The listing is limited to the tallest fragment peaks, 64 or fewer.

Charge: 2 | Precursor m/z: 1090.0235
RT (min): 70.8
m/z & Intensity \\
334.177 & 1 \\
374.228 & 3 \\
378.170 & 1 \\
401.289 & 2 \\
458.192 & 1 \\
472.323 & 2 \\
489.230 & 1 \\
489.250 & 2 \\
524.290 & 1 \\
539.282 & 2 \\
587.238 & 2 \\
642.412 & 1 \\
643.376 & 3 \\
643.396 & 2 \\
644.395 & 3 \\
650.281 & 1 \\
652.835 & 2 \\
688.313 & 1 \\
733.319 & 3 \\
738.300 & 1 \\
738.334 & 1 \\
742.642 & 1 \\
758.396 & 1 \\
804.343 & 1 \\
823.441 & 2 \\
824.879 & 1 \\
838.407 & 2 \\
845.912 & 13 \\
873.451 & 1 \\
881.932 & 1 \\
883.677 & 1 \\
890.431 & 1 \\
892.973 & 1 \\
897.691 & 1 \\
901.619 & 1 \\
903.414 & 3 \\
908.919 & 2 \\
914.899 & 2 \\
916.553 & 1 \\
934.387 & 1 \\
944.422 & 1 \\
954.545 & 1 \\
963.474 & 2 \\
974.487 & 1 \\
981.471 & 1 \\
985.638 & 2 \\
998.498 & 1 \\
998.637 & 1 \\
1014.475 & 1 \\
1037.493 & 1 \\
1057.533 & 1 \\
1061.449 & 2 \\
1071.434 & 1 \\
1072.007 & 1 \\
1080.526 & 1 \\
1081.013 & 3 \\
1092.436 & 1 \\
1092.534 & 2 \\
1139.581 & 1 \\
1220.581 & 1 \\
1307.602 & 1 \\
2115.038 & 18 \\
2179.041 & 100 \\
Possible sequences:
- MLLDPM(+31.99)GGIVM(+15.99)TNDGNAILR (very low)
- M(+31.99)LLDPMGGIVM(+15.99)TNDGNAILR (very low)
Peak assignments (best match):
  2179.04 p
  1081.01 p-18^2
  733.32 b6
  401.29 y3
  643.40 y6
  472.32 y4
  1307.60 b12

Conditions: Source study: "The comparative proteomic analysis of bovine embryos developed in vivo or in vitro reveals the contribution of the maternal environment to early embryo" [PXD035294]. Derived from Bos taurus. The proteins were cleaved with trypsin. MS/MS acquired on timsTOF.